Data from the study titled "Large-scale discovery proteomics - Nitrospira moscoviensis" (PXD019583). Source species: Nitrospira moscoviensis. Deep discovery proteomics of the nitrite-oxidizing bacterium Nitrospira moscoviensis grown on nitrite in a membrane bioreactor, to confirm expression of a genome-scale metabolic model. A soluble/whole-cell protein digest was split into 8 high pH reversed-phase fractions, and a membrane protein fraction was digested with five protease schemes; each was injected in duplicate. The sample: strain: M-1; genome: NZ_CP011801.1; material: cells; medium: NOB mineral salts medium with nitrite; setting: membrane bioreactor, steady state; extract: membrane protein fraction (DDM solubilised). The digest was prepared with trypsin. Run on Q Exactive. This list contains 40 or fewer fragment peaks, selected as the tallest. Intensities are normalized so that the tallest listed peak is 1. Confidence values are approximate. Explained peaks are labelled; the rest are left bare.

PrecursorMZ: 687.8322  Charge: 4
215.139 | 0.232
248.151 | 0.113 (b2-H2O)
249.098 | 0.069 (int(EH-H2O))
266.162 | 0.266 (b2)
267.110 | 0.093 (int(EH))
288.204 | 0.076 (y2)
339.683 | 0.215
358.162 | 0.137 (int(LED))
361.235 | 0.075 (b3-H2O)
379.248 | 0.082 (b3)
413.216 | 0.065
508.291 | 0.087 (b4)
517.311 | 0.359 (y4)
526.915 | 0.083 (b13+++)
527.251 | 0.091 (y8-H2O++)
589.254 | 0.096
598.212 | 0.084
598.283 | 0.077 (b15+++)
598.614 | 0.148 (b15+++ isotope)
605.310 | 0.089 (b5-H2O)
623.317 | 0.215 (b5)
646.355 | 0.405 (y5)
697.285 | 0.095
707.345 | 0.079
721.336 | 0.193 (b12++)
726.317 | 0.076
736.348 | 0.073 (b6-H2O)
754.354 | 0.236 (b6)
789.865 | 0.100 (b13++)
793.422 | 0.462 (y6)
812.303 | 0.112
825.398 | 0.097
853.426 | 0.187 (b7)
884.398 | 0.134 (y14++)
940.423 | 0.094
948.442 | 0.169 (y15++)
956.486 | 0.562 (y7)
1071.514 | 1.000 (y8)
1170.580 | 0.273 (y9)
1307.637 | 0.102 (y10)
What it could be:
* HKLEDMVKDSEEHVDYFETQLR - 99%
Molecular formula: C119H182N32O41S | Theoretical neutral mass: 2747.2861 Da | Intensity explained: 83% | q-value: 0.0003 | Protein match: Bacterioferritin (bfrA, A0A0K2G9N6) | Organism: Nitrospira moscoviensis | Neutral mass: 2747.300 Da